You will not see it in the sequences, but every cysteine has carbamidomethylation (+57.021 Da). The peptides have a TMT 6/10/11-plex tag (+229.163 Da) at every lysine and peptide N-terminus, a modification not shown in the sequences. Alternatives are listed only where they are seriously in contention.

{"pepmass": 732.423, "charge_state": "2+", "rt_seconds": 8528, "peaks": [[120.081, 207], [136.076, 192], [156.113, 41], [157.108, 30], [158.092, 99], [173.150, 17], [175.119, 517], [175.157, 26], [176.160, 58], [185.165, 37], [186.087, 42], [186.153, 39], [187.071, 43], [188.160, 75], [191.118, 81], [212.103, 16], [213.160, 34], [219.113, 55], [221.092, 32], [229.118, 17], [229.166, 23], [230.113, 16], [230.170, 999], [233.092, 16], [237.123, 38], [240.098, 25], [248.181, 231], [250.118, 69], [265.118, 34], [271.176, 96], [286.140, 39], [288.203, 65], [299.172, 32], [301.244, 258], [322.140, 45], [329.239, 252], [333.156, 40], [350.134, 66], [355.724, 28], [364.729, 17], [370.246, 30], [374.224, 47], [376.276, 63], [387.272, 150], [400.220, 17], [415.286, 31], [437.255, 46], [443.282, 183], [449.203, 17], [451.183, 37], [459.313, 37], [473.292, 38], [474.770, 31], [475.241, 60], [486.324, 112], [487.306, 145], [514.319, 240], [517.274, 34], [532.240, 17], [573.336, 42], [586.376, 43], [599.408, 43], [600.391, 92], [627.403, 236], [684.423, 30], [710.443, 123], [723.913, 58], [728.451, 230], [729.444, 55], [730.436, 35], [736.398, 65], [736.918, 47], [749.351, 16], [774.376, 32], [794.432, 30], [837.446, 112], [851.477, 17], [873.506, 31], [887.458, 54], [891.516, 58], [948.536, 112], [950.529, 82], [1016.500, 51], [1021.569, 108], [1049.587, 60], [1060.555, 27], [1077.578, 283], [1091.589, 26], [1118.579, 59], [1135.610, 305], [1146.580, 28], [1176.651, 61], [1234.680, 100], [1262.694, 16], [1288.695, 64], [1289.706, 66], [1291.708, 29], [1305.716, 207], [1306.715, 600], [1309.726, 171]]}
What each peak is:
- imm Y, 136.076
- y1-H2O, 157.108
- y1-NH3, 158.092
- y1, 175.119
- int. VL-CO, 185.165
- int. NA, 186.087
- int. GE, 187.071
- int. VL, 213.160
- int. YG, 221.092
- int. EV, 229.118
- whole tag, 230.170
- int. TY-CO, 237.123
- int. TY, 265.118
- y2-NH3, 271.176
- int. GEV, 286.140
- y2, 288.203
- int. NAL, 299.172
- a1, 301.244
- int. TYG, 322.140
- b1, 329.239
- int. YGE, 350.134
- y3-NH3, 370.246
- y3, 387.272
- int. NALT, 400.220
- a2, 415.286
- b2, 443.282
- int. YGEV, 449.203
- int. TYGE, 451.183
- a3, 486.324
- b3, 514.319
- y5, 573.336
- a4, 599.408
- b4, 627.403
- b5-H2O, 710.443
- parent-NH3^2, 723.913
- b5, 728.451
- y6, 736.398
- y7, 837.446
- b6-H2O, 873.506
- b6, 891.516
- b7, 948.536
- y8, 950.529
- y9, 1021.569
- a8, 1049.587
- b8-NH3, 1060.555
- b8, 1077.578
- y10-NH3, 1118.579
- y10, 1135.610
- b9, 1176.651
Top candidate: VNALTYGEVLR
How sure: very high
Formula: C63[13C]4H111N16[15N]O19
Calculated monoisotopic mass: 1462.8347 Da
Cleavages seen: 10 of 10
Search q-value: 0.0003
Measured neutral mass: 1462.831 Da
Residues whose order the peaks leave open: none

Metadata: The biological source of the sample is Homo sapiens. Recorded for this sample: material: lung tissue; clinical group: never-smoker lung adenocarcinoma without EGFR or ALK alteration; extract: tryptic peptides, high-pH reversed-phase fraction, global proteome; fraction: 6. Cleavage enzyme: trypsin. Fragmentation by HCD; spectra measured on Q Exactive.